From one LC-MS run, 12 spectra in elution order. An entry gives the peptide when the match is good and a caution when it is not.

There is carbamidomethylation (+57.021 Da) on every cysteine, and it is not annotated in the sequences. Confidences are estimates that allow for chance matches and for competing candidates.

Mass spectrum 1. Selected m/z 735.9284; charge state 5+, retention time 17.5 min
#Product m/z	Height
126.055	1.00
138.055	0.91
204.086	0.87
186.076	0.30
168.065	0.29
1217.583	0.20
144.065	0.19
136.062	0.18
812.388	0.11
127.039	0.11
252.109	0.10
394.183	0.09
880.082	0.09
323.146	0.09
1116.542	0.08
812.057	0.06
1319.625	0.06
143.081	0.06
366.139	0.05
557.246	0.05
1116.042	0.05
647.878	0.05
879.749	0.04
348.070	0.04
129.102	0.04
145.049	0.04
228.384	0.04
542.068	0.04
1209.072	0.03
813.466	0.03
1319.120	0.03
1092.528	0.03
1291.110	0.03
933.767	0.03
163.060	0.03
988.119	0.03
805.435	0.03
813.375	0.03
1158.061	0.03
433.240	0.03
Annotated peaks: y4 433.240, b3 252.109, b4 323.146, b5 394.183, b6 557.246, y1-H2O 129.102, oxonium HexNAc fragment 138.055, oxonium HexNAc fragment 144.065, oxonium HexNAc-2H2O 168.065, oxonium HexNAc-H2O 186.076, oxonium HexNAc 204.086, oxonium HexHexNAc 366.139, Y1+++ 812.057, Y2+++ 879.749, Y3+++ 933.767, Y0++ 1116.042, Y1++ 1217.583, Y2++ 1319.120, internal-AA 143.081, Y1+++ M+1 812.388, Y2+++ M+1 880.082, Y0++ M+1 1116.542, Y2++ M+1 1319.625
Likeliest peptide: GGHAAYGQAVNYHMVN(HexNAc4Hex3Fuc1)KSQAK
Reliability: 0.90
Alternatives: none

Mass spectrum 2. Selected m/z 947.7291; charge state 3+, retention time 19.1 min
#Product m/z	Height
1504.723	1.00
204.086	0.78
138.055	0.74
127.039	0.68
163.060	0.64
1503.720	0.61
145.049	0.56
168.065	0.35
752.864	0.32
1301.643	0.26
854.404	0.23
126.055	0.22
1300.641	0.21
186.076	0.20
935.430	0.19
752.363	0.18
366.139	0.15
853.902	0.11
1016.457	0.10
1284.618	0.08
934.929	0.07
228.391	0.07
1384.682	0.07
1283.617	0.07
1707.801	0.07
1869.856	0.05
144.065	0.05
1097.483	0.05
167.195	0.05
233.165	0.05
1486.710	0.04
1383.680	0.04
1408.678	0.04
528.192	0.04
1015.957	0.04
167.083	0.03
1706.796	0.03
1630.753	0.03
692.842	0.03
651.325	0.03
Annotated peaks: no assignments
Likeliest peptide: not identified

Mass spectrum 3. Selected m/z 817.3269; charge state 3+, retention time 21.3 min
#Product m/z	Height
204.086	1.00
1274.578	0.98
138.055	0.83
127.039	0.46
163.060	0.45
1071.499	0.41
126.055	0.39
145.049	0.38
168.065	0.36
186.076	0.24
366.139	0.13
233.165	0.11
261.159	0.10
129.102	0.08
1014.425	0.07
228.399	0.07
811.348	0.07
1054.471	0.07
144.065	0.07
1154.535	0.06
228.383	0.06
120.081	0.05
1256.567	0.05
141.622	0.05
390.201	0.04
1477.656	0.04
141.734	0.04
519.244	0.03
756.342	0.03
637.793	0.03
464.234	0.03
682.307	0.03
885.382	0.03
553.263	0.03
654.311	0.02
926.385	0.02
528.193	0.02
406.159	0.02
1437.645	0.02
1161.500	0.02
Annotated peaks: y4 553.263, b2 261.159, b3 390.201, b4 519.244, b5 682.307, b6 811.348, y1-H2O 129.102, a2 233.165, a5 654.311, oxonium HexNAc fragment 138.055, oxonium HexNAc fragment 144.065, oxonium HexNAc-2H2O 168.065, oxonium HexNAc-H2O 186.076, oxonium HexNAc 204.086, oxonium HexHexNAc 366.139, oxonium Hex2HexNAc 528.193, Y1++ 637.793, Y0 1071.499, Y1 1274.578, Y2 1477.656, internal-FEE 406.159, imm. F 120.081
Likeliest peptide: LFEEYEN(HexNAc2Hex6)K
Reliability: 0.90
Alternatives: none

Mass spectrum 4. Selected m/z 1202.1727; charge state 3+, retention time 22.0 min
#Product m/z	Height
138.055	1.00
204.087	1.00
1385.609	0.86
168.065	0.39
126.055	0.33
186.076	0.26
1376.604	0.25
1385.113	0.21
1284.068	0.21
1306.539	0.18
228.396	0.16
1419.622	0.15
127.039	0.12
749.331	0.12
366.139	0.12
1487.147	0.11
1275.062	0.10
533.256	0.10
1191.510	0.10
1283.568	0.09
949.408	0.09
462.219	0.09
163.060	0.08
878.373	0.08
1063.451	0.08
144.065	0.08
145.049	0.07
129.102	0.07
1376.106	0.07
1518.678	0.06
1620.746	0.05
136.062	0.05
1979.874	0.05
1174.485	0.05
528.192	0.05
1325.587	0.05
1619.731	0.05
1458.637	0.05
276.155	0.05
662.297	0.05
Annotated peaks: y2 276.155, y4 462.219, y5 533.256, y6 662.297, y7 749.331, y8 878.373, y9 949.408, y10 1063.451, y11 1191.510, y12 1306.539, y13 1419.622, y14 1518.678, y15 1619.731, y1-H2O 129.102, y11-NH3 1174.485, oxonium HexNAc fragment 138.055, oxonium HexNAc fragment 144.065, oxonium HexNAc-2H2O 168.065, oxonium HexNAc-H2O 186.076, oxonium HexNAc 204.087, oxonium HexHexNAc 366.139, oxonium Hex2HexNAc 528.192, Y0++ 1283.568, Y1++ 1385.113, Y0++ M+1 1284.068, y15 M+1 1620.746
Likeliest peptide: ESENKTEETVIDQNAESEAGEEK plus an N-glycan near 1038 Da; its composition is open
Reliability: 0.90
Alternatives: none

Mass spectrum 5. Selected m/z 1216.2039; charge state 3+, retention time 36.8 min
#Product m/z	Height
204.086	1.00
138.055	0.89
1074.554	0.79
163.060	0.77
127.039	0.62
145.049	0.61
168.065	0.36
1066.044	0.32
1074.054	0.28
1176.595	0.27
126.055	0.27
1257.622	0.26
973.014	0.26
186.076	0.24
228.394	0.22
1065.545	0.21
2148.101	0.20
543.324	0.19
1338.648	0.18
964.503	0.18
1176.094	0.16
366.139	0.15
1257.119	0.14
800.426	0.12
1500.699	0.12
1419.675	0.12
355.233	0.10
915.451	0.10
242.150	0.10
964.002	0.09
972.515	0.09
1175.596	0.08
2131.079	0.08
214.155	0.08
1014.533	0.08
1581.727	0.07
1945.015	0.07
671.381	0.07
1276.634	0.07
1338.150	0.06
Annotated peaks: y5 543.324, y6 671.381, y7 800.426, y8 915.451, b2 242.150, b3 355.233, y11-H2O 1257.622, a2 214.155, oxonium HexNAc fragment 138.055, oxonium HexNAc-2H2O 168.065, oxonium HexNAc-H2O 186.076, oxonium HexNAc 204.086, oxonium HexHexNAc 366.139, Y0++ 972.515, Y1++ 1074.054, Y2++ 1175.596, Y2++ M+1 1176.094, Y2++ M+2 1176.595
Likeliest peptide: QLLVN(HexNAc2Hex8)TTMKDEQPLTGR
Reliability: 0.90
Alternatives: none

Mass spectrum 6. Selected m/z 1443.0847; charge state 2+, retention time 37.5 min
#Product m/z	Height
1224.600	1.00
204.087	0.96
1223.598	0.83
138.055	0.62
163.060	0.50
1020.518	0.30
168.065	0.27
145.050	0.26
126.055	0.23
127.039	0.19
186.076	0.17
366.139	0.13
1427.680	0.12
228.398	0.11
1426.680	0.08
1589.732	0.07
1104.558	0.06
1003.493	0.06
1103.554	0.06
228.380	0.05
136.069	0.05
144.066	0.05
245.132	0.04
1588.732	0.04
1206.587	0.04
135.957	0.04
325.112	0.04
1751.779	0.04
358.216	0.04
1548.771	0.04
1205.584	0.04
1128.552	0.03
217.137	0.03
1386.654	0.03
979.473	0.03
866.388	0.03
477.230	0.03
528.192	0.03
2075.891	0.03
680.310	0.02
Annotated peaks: y4 477.230, b2 245.132, b3 358.216, a2 217.137, oxonium HexNAc fragment 138.055, oxonium HexNAc fragment 144.066, oxonium HexNAc-2H2O 168.065, oxonium HexNAc-H2O 186.076, oxonium HexNAc 204.087, oxonium HexHexNAc 366.139, oxonium Hex2HexNAc 528.192, Y0 1020.518, Y1 1223.598, Y2 1426.680, Y3 1588.732, Y1 M+1 1224.600, Y2 M+1 1427.680, Y3 M+1 1589.732
Likeliest peptide: LMLWN(HexNAc2Hex9)DTK
Reliability: 0.90
Alternatives: none

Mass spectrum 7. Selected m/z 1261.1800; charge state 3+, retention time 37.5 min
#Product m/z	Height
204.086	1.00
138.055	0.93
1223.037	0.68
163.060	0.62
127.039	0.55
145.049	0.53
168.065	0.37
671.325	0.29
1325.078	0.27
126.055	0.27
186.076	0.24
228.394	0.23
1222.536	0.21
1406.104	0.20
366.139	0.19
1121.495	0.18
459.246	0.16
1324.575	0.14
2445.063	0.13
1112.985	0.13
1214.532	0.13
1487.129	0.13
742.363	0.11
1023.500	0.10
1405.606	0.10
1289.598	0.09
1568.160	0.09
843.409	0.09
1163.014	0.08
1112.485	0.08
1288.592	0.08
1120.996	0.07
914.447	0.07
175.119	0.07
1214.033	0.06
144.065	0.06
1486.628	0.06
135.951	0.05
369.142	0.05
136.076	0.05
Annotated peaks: y1 175.119, y3 459.246, y5 671.325, y6 742.363, y7 843.409, y8 914.447, oxonium HexNAc fragment 138.055, oxonium HexNAc fragment 144.065, oxonium HexNAc-2H2O 168.065, oxonium HexNAc-H2O 186.076, oxonium HexNAc 204.086, oxonium HexHexNAc 366.139, Y0++ 1120.996, Y1++ 1222.536, imm. Y 136.076, Y0++ M+1 1121.495
Likeliest peptide: YGDETSEQFVGN(HexNAc2Hex7)ATAPDHFR
Reliability: 0.90
Alternatives: none

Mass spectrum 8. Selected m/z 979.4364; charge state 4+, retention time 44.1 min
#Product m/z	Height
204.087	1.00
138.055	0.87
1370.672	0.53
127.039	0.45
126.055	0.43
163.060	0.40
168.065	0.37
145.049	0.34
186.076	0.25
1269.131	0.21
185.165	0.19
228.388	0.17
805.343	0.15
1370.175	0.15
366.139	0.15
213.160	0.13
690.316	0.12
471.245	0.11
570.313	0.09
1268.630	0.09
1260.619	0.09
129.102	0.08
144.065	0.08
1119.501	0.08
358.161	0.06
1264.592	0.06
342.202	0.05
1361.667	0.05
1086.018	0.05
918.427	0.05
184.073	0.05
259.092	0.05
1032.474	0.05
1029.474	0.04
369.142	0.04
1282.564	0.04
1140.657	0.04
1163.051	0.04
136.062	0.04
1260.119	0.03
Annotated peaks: y6 690.316, y7 805.343, y8 918.427, y9 1032.474, y10 1119.501, y11 1282.564, b2 213.160, b3 342.202, b4 471.245, b5 570.313, b10 1140.657, y1-H2O 129.102, a2 185.165, oxonium HexNAc fragment 138.055, oxonium HexNAc fragment 144.065, oxonium HexNAc-2H2O 168.065, oxonium HexNAc-H2O 186.076, oxonium HexNAc 204.087, oxonium HexHexNAc 366.139, Y0++ 1268.630, Y1++ 1370.175, internal-EE 259.092, internal-VEE 358.161, Y0++ M+1 1269.131
Likeliest peptide: IVEEVISEKLN(HexNAc2Hex6)YSNIDSNNNNK
Reliability: 0.90
Alternatives: none

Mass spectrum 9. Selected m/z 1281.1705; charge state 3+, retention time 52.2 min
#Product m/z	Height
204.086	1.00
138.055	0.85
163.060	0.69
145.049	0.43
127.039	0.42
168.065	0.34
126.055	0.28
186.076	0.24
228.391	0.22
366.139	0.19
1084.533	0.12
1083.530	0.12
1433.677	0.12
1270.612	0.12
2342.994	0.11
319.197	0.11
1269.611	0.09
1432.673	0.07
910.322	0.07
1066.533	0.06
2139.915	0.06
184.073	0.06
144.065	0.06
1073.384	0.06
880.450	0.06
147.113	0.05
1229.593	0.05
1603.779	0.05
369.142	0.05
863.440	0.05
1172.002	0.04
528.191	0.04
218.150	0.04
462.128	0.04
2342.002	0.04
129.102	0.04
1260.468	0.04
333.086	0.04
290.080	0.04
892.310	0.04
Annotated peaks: no assignments
Likeliest peptide: unknown

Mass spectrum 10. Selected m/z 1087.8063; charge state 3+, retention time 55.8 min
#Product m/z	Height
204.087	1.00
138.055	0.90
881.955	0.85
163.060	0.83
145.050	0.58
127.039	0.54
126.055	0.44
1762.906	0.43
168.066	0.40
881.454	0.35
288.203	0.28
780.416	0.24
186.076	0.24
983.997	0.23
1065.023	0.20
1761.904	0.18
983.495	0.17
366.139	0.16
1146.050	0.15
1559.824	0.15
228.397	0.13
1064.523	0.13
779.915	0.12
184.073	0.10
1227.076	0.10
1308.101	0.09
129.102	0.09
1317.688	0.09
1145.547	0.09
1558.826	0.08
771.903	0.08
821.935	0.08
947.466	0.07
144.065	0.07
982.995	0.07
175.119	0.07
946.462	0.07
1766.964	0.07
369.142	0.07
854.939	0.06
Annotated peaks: y1 175.119, y2 288.203, y7 946.462, oxonium HexNAc fragment 138.055, oxonium HexNAc fragment 144.065, oxonium HexNAc-2H2O 168.066, oxonium HexNAc-H2O 186.076, oxonium HexNAc 204.087, oxonium HexHexNAc 366.139, Y0++ 779.915, Y1++ 881.454, Y2++ 982.995, Y0 1558.826, Y1 1761.904, y7 M+1 947.466, Y0 M+1 1559.824
Likeliest peptide: KN(HexNAc2Hex8)GTLVEEVWDLR
Reliability: 0.90
Alternatives: none
Taxon: Spodoptera frugiperda

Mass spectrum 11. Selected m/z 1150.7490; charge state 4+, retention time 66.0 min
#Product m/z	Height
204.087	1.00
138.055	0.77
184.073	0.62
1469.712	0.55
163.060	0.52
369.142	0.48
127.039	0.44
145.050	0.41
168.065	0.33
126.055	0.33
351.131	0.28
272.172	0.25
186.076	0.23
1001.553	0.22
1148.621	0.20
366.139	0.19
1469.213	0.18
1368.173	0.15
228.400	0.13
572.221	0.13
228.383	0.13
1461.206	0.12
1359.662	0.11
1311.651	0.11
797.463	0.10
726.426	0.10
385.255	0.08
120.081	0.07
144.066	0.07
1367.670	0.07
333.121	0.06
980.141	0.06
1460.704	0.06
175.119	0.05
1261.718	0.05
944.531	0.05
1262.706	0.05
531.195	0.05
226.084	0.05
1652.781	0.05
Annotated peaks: y1 175.119, y2 272.172, y3 385.255, y6 726.426, y7 797.463, y8 944.531, y9 1001.553, y10 1148.621, oxonium HexNAc fragment 138.055, oxonium HexNAc fragment 144.066, oxonium HexNAc-2H2O 168.065, oxonium HexNAc-H2O 186.076, oxonium HexNAc 204.087, oxonium HexHexNAc 366.139, Y0++ 1367.670, Y1++ 1469.213, imm. F 120.081, Y0++ M+1 1368.173, Y1++ M+1 1469.712
Likeliest peptide: FAHGSDKTDANN(HexNAc2Hex9)NTLFGFANNLLPR via the M+1 peak
Reliability: 0.90
Alternatives: none

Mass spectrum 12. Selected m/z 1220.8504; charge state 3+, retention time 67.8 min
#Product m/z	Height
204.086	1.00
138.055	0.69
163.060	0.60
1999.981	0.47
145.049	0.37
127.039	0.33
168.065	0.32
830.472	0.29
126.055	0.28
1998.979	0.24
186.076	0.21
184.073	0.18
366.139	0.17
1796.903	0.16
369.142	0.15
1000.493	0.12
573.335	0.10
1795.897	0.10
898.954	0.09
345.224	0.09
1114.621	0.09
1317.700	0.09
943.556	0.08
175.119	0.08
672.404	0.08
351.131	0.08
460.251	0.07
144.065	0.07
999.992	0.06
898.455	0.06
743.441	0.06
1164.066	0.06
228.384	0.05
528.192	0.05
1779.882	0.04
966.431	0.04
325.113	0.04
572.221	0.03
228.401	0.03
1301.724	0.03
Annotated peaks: y1 175.119, y3 345.224, y4 460.251, y5 573.335, y6 672.404, y7 743.441, y8 830.472, y9 943.556, y11 1114.621, b9 966.431, oxonium HexNAc fragment 138.055, oxonium HexNAc fragment 144.065, oxonium HexNAc-2H2O 168.065, oxonium HexNAc-H2O 186.076, oxonium HexNAc 204.086, oxonium HexHexNAc 366.139, oxonium Hex2HexNAc 528.192, Y0++ 898.455, Y1++ 999.992, Y0 1795.897, Y1 1998.979, Y0++ M+1 898.954, Y1++ M+1 1000.493, Y0 M+1 1796.903, Y1 M+1 1999.981
Likeliest peptide: FSTCSVGN(HexNAc2Hex9)ISAVLDAVR
Reliability: 0.90
Alternatives: none

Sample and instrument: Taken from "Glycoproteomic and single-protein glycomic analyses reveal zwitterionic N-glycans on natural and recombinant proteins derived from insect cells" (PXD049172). Species in the dataset: Spodoptera frugiperda and Trichoplusia ni. Recorded for this sample: strain: Sf9; material: whole cell lysate; medium: IPL-41 medium without additives; time: 4 days; extract: tryptic glycopeptides, IP-HILIC enriched; fraction: IP-HILIC fraction 35. The digestion used trypsin. Spectrometer: Orbitrap Exploris 480.